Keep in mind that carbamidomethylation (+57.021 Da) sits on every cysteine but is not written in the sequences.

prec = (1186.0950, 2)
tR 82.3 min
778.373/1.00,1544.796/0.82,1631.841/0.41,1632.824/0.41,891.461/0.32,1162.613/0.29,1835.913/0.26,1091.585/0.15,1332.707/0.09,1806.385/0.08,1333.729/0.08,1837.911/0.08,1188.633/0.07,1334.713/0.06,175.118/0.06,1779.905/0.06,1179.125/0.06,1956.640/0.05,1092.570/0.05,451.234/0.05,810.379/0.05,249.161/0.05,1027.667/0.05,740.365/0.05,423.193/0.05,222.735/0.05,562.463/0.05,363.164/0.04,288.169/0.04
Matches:
* IYTSAGFSPDGIASLLPTEFER 90%
Mods: none
Theoretical neutral mass: 2370.1743 Da
Precursor mass error: +0.5 ppm
Explained intensity: 74%
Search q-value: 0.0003
From protein: Slr0168 protein (slr0168, Q55549)
Protein positions: 268-289
Organism: Synechocystis sp.
Precursor neutral mass: 2370.175 Da
Order taken from the database: I1-A5, G6-F7, P9-D10, G11-I12, S14-L15, P17-E19, F20-E21
Peaks accounted for:
778.373/1.00 = y(6),1544.796/0.82 = y(14),1631.841/0.41 = y(15),1632.824/0.41 = n/a,891.461/0.32 = y(7),1162.613/0.29 = y(10),1835.913/0.26 = y(17),1091.585/0.15 = y(9),1332.707/0.09 = y(12),1806.385/0.08 = n/a,1333.729/0.08 = n/a,1837.911/0.08 = n/a,1188.633/0.07 = n/a,1334.713/0.06 = n/a,175.118/0.06 = y(1),1779.905/0.06 = n/a,1179.125/0.06 = n/a,1956.640/0.05 = n/a,1092.570/0.05 = n/a,451.234/0.05 = y(3),810.379/0.05 = n/a,249.161/0.05 = a(2),1027.667/0.05 = n/a,740.365/0.05 = b(7),423.193/0.05 = n/a,222.735/0.05 = n/a,562.463/0.05 = n/a,363.164/0.04 = internal SAGF,288.169/0.04 = n/a

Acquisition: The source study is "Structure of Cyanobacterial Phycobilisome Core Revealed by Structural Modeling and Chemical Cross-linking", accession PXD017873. The sample analysed here came from Synechocystis sp. PCC 6803 substr. GT-S. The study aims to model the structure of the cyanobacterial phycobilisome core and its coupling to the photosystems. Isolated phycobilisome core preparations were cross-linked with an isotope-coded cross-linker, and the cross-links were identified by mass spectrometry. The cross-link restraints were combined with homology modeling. Sample details: treatment: BS3 chemical cross-linking. enzyme=trypsin. Acquired on Q Exactive HF.